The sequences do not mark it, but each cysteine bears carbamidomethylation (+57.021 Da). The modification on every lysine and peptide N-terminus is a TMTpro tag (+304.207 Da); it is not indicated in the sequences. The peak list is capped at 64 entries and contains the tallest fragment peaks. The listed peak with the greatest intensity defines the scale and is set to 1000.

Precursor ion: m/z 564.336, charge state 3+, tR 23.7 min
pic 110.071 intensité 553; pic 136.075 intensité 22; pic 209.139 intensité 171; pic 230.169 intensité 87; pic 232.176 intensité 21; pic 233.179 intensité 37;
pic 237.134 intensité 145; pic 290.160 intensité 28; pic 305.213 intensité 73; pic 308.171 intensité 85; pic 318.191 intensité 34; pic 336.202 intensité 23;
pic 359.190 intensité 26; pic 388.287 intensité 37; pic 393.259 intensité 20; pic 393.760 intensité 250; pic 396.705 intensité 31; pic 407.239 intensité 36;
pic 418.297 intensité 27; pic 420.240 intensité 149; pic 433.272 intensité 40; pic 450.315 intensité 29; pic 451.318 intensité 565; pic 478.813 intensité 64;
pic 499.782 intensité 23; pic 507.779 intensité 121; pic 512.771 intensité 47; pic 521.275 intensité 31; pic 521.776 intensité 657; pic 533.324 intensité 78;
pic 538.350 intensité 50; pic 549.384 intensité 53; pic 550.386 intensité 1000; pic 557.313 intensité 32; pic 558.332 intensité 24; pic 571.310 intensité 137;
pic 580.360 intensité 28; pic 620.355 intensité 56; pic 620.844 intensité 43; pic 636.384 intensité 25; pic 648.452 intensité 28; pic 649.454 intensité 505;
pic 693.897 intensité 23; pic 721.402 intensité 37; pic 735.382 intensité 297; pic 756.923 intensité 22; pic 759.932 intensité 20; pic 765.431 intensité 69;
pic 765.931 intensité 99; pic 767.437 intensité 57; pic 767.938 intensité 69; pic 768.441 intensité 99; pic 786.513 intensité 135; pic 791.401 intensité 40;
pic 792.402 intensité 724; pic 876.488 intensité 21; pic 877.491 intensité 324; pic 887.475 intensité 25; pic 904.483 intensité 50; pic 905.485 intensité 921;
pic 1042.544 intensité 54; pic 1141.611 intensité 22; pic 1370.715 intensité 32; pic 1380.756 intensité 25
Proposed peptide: DLSDGIHVVK
ID confidence: 99%
Mods: only the fixed ones | Share of listed intensity explained: 83% | Cleavages seen: 9 of 9 | Protein: Cytoskeleton-associated protein 4 (CKAP4, Q07065) | Location: 214-223 | Protein's organism: Homo sapiens | Observed mass: 1689.986 Da
Fragment matches:
imm. H 110.071
int(HV-CO) 209.139
int(HV) 237.134
tag ion 305.213
int(GIH) 308.171
int(HVV) 336.202
y4²⁺ 393.760
int(GIHV) 407.239
b1 420.240
y1 451.318
y6²⁺ 478.813
b7-H2O²⁺ 512.771
b7²⁺ 521.776
b2 533.324
y2 550.386
precursor-H2O³⁺ 558.332
b8²⁺ 571.310
b3 620.355
b9²⁺ 620.844
y9²⁺ 636.384
y3 649.454
b4 735.382
y4 786.513
b5 792.402
a6 877.491
b6-H2O 887.475
b6 905.485
b7 1042.544
b8 1141.611

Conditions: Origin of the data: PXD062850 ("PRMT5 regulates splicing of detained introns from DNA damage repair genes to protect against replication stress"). Organism: Homo sapiens. Sample details: material: Merkel cell carcinoma cells. Digestion of the proteins employed trypsin. MS/MS on Orbitrap Eclipse, fragmentation by HCD.